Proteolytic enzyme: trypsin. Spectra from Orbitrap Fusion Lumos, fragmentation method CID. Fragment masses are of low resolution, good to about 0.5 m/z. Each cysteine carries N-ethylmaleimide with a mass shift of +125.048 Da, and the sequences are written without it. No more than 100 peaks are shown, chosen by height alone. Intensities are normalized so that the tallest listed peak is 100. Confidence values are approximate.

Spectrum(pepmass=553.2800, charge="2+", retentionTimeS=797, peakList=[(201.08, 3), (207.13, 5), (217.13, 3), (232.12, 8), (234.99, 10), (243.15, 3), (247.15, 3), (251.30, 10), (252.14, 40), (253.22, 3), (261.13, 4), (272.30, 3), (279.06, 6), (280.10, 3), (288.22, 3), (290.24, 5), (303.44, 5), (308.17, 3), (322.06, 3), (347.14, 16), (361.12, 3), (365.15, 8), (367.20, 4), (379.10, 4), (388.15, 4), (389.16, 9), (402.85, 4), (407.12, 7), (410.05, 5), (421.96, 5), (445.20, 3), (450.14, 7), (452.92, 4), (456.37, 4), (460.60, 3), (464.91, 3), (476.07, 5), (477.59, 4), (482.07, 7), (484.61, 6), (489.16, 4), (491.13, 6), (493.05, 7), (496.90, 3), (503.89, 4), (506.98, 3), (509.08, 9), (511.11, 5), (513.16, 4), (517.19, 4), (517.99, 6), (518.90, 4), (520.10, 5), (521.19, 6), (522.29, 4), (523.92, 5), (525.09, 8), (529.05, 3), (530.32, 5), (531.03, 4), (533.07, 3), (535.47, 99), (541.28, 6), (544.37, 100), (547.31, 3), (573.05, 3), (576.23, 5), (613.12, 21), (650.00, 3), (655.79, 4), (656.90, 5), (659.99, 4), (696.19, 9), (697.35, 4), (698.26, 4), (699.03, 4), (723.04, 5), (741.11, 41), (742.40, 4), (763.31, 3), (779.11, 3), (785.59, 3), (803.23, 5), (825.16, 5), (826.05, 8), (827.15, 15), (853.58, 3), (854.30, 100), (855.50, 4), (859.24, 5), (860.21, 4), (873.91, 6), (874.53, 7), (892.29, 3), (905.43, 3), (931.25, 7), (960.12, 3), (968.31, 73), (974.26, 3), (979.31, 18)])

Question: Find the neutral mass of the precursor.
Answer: Computed: 1104.545 Da. Method: (m/z − 1.00728) × 2.

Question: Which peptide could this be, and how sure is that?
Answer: HNLQYFGAR
Estimated probability: 99%

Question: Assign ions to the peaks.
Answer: 234.99 -> b2-NH3, 252.14 -> b2, 347.14 -> b3-H2O, 365.15 -> b3, 450.14 -> y4, 476.07 -> b4-NH3, 493.05 -> b4, 544.37 -> precursor-H2O^2, 613.12 -> y5, 741.11 -> y6, 803.23 -> b6, 854.30 -> y7, 931.25 -> b8, 968.31 -> y8

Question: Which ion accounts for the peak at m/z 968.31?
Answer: Peak m/z 968.31 -> y8: the last 8 residues (NLQYFGAR), charge 1+.

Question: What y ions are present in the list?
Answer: y4, y5, y6, y7 and y8.

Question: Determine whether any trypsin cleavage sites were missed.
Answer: No, none.